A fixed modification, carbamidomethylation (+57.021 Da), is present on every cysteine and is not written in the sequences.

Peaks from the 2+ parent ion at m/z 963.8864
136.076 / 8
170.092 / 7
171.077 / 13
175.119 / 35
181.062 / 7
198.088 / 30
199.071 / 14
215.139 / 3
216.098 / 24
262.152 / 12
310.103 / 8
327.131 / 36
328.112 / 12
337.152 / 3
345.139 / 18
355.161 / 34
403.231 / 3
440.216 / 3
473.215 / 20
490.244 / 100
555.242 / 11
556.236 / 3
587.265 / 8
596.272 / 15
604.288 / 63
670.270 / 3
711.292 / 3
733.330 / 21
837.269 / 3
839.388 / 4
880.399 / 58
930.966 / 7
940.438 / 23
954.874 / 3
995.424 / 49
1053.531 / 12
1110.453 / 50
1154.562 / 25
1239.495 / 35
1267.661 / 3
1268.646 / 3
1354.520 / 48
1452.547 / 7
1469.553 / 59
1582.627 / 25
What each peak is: 175.119: y1+ +R, 262.152: y2+ +S, 490.244: y4+ +PM, 604.288: y5+ +N, 733.330: y6+ +E, 880.399: y7+ +F, 995.424: y8+ +D, 1110.453: y9+ +D, 1239.495: y10+ +E, 1354.520: y11+ +D, 1469.553: y12+ +D, 1582.627: y13+ +L, 216.098: b2+ +QS, 345.139: b3+ +E, 473.215: y4-NH3+, 587.265: y5-NH3+, 198.088: b2-H2O+, 199.071: b2-NH3+, 327.131: b3-H2O+, 328.112: b3-NH3+, 440.216: b4-H2O+, 555.242: b5-H2O+, 670.270: b6-H2O+, 954.874: precursor-H2O++
Rank 1: QSELDDEDDFENPMSR (99%)
PTMs: none
Theoretical neutral mass: 1925.7585 Da
Share of listed intensity explained: 79%
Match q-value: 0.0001

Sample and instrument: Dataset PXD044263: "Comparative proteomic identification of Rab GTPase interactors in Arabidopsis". Material from Arabidopsis thaliana was analysed. Experimental condition: strain: Col-0; material: roots; treatment: naphthyl acetic acid; dose: 5 µM; time: 3 days after treatment (17 days growth); medium: 0.3x Murashige and Skoog, 1% sucrose, liquid; extract: anti-GFP co-immunoprecipitation of crosslinked microsomes. Protease: trypsin. The peptides were measured on Q Exactive.